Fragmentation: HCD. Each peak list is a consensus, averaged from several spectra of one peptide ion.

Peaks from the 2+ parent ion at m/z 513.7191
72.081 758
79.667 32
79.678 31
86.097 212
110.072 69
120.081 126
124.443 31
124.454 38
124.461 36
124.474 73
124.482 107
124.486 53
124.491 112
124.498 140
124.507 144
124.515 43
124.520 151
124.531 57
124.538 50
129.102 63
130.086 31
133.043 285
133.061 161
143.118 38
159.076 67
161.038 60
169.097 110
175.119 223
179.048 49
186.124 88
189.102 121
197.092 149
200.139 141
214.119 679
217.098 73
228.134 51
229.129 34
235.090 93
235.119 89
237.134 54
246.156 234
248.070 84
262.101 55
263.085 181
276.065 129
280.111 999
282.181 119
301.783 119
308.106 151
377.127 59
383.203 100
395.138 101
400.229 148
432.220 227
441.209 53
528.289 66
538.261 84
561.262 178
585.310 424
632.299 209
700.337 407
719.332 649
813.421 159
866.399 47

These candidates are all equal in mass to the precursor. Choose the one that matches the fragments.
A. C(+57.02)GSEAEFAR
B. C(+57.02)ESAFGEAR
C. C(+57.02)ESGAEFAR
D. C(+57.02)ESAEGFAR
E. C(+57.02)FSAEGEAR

Option E. b and y ions matched to peaks: 3 for A, 5 for B, 4 for C, 4 for D and 9 for E.

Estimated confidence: almost certain
Peaks accounted for:
ion	m/z
Imm-F	120.081
a1	133.043
y1	175.119
y2-NH3	229.129
y2	246.156
a2	280.111
b2	308.106
b3-H2O	377.127
b3	395.138
y4	432.220
y5	561.262
y6	632.299
y7	719.332
y8	866.399